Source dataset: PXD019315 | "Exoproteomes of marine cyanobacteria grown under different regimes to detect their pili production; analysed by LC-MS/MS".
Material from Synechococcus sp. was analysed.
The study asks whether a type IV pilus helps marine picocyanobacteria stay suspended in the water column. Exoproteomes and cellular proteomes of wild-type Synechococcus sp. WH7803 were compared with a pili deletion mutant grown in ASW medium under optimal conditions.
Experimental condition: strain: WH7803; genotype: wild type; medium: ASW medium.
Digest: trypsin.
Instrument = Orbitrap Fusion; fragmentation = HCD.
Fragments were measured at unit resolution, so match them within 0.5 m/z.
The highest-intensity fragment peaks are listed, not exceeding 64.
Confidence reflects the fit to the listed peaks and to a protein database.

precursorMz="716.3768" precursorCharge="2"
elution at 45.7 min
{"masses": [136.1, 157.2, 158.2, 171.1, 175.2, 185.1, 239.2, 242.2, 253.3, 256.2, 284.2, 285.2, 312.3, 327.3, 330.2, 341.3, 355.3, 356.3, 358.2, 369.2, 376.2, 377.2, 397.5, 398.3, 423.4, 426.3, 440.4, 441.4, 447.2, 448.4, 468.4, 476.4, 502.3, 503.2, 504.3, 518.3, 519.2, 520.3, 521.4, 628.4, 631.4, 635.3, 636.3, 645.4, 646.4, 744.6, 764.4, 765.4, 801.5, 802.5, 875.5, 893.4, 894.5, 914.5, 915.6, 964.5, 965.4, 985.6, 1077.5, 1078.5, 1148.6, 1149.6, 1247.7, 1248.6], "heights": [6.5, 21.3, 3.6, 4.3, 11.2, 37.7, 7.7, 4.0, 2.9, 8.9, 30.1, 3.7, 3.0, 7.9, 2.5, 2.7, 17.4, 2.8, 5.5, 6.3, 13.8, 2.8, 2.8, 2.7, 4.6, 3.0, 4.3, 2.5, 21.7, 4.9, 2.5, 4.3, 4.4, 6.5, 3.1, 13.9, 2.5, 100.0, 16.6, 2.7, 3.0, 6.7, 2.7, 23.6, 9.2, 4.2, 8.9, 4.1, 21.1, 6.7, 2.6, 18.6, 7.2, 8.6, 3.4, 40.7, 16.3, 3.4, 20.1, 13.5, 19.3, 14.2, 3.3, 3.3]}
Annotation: 157.2 (a2 or y1-18), 175.2 (y1), 185.1 (b2), 256.2 (a3), 284.2 (b3), 327.3 (a4), 355.3 (b4), 356.3 (b4 isotope), 423.4 (y3), 440.4 (a5), 447.2 (y7^2+), 468.4 (b5), 502.3 (y4-18), 503.2 (y4-17), 520.3 (y4), 635.3 (y5), 636.3 (y5 isotope), 764.4 (y6), 765.4 (y6 isotope), 875.5 (y7-18), 893.4 (y7), 964.5 (y8), 965.4 (y8 isotope), 1077.5 (y9), 1078.5 (y9 isotope), 1148.6 (y10), 1149.6 (y10 isotope), 1247.7 (y11)
Candidates, best first:
1. ALVALAEEDPTFR	0.99
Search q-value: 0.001
Observed mass: 1430.739 Da